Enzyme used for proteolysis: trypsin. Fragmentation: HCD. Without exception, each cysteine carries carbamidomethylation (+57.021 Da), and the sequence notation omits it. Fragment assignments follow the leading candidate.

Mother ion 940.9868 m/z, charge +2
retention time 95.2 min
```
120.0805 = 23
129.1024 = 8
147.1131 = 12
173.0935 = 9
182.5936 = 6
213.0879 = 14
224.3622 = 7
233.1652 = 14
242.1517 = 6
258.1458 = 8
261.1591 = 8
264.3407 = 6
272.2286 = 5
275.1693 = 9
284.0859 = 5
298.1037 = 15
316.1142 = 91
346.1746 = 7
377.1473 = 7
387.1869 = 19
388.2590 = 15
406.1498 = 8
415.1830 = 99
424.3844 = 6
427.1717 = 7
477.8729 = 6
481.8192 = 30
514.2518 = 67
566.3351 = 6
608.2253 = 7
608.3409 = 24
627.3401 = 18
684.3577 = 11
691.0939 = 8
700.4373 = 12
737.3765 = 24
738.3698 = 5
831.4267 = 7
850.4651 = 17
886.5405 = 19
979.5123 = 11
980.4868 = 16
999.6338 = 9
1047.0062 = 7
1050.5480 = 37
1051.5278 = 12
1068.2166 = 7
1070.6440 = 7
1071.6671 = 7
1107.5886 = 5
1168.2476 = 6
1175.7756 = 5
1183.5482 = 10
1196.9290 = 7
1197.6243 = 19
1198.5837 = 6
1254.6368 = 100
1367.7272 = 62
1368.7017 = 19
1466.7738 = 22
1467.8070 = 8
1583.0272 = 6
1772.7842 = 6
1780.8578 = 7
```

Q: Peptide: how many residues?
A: Residues: 17.

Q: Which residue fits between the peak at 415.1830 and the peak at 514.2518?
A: The two peaks differ by 99.0688; this matches valine (V), residue mass 99.0684.

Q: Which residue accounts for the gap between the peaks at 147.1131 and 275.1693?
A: The spacing of 128.0562 matches glutamine (Q), whose residue mass is 128.0586.

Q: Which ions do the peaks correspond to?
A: 147.1131 -> y1 | 275.1693 -> y2 | 388.2590 -> y3 | 608.3409 -> y5 | 850.4651 -> y7 | 979.5123 -> y8 | 1050.5480 -> y9 | 1197.6243 -> y10 | 1254.6368 -> y11 | 1367.7272 -> y12 | 316.1142 -> b3 | 415.1830 -> b4 | 514.2518 -> b5 | 627.3401 -> b6 | 684.3577 -> b7 | 831.4267 -> b8 | 129.1024 -> y1-H2O | 258.1458 -> y2-NH3 | 298.1037 -> b3-H2O | 173.0935 -> a2 | 387.1869 -> a4 | 242.1517 -> internal LQ | 120.0805 -> imm. F

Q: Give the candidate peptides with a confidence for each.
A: (ac)-ASDVVLGFAELEGYLQK
Confidence in the match: confident, 99%

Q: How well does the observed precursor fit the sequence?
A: The calculated m/z is 940.9856, so the error is +1.2 ppm.

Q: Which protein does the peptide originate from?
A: Galactose mutarotase (GALM, Q96C23), residues 52 to 68.